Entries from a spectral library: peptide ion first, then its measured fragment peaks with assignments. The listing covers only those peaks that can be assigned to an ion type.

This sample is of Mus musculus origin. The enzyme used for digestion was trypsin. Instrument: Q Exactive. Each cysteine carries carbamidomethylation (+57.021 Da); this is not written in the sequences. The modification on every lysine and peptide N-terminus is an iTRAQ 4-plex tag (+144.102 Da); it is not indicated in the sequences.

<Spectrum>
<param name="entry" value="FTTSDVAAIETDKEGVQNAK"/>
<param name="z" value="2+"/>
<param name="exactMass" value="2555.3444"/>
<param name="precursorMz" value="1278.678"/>
<mz_values>145.109 291.214 292.177 362.253 393.225 459.266 466.278 476.263 476.295 494.273 563.295 587.326 604.354 678.321 696.332 760.444 767.406 795.400 848.427 866.441 871.473 889.484 937.476 1161.684 1377.755 1378.765</mz_values>
<intensity_values>2014 1461 1536 1267 751 498 477 635 901 801 560 922 807 1159 10000 1837 443 2834 568 2301 455 598 1482 1593 444 498</intensity_values>
<assignment>"intact tag" "y1" "b1" "y2" "b2" "y3-NH3" "a3" "b3-H2O" "y3" "b3" "b4-H2O" "y4-NH3" "y4" "b5-H2O" "b5" "y6" "a6" "b6" "b7-H2O" "b7" "y7-H2O" "y7" "b8" "y8" "y10" "y10 13C"</assignment>
</Spectrum>
Estimated probability: 99%

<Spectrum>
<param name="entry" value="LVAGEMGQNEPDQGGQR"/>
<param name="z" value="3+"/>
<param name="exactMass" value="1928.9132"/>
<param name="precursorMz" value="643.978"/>
<mz_values>102.055 104.053 145.108 158.092 175.119 186.087 213.087 226.082 230.198 243.109 244.093 258.193 329.267 357.262 360.199 379.183 417.220 428.298 485.320 528.252 545.279 586.367 614.363 660.306 740.330 745.404 757.358 802.424 868.389 886.400 930.485 983.424 1000.442</mz_values>
<intensity_values>488 1127 3391 593 3506 953 623 1373 731 558 810 2632 515 3057 498 666 2047 3403 2383 1605 5723 1580 8057 1697 687 1794 10000 933 482 836 710 454 1316</intensity_values>
<assignment>"immonium E" "immonium M" "intact tag" "y1-NH3" "y1" "GQ internal" "PD internal" "NE-H2O internal" "a1" "QN internal" "NE internal" "b1" "a2" "b2" "y3" "y7++" "y4" "b3" "b4" "y5-NH3" "y5" "a5" "b5" "y6" "y7-NH3" "b6" "y7" "b7" "y8-H2O" "y8" "b8" "y9-NH3" "y9"</assignment>
</Spectrum>
Estimated probability: 99%

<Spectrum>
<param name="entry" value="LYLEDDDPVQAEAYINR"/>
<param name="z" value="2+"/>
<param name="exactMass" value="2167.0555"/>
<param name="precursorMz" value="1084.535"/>
<mz_values>136.076 145.109 158.092 175.119 230.196 258.194 325.186 421.258 506.345 534.341 565.307 636.349 663.384 836.421 1008.465 1160.606</mz_values>
<intensity_values>517 3728 619 2384 1256 2754 1064 2106 1013 2019 656 1782 1554 1130 1268 10000</intensity_values>
<assignment>"immonium Y" "intact tag" "y1-NH3" "y1" "a1" "b1" "PVQ internal" "b2" "a3" "b3" "y4" "y5" "b4" "y7" "b7" "y10"</assignment>
</Spectrum>
Estimated probability: 99%

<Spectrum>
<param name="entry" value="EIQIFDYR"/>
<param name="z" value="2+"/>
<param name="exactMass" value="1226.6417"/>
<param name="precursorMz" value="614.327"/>
<mz_values>120.081 136.076 145.109 158.093 175.119 214.155 242.150 246.157 263.103 274.152 321.156 338.182 355.233 359.241 376.187 387.236 436.183 453.210 487.301 515.295 583.251 600.278 600.385 628.380 713.363 775.448 823.412 824.397 841.422 872.465 873.452 890.476 954.506</mz_values>
<intensity_values>370 837 767 523 1730 144 470 1195 208 2661 952 10000 128 313 125 1254 188 175 514 3008 210 406 193 842 622 147 199 378 820 108 113 715 1499</intensity_values>
<assignment>"immonium F" "immonium Y" "intact tag" "y1-NH3" "y1" "IQ-CO internal" "IQ internal" "a1" "FD internal" "b1" "y2-NH3" "y2" "IQI internal" "a2" "IFD internal" "b2" "y3-NH3" "y3" "a3" "b3" "y4-NH3" "y4" "a4" "b4" "y5" "b5" "y6-H2O" "y6-NH3" "y6" "b6-H2O" "b6-NH3" "b6" "y7"</assignment>
</Spectrum>
Estimated probability: 99%

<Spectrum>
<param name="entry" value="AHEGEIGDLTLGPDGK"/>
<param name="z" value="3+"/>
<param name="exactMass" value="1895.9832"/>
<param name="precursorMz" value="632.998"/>
<mz_values>110.071 145.109 187.144 197.129 215.139 270.138 280.662 286.140 291.215 334.660 348.236 353.205 391.202 419.713 463.263 468.220 477.226 482.248 539.270 560.317 575.283 617.338 640.317 668.313 730.423 781.397 831.471 838.419 953.445 1149.564</mz_values>
<intensity_values>1942 4870 896 1218 624 689 1612 757 10000 2550 9452 1258 989 1085 2918 663 6055 1593 983 3348 759 6081 901 5973 1351 1478 579 650 4391 797</intensity_values>
<assignment>"immonium H" "intact tag" "LT-CO internal" "LT-H2O internal" "LT internal" "b4++" "y4++" "IGD internal" "y1" "b5++" "y2" "b2" "b6++" "b7++" "y3" "b8-H2O++" "b8++" "b3" "b4" "y4" "b10-H2O++" "y5" "a5" "b5" "y6" "b6" "y7" "b7" "b8" "b10-H2O"</assignment>
</Spectrum>
Estimated probability: 99%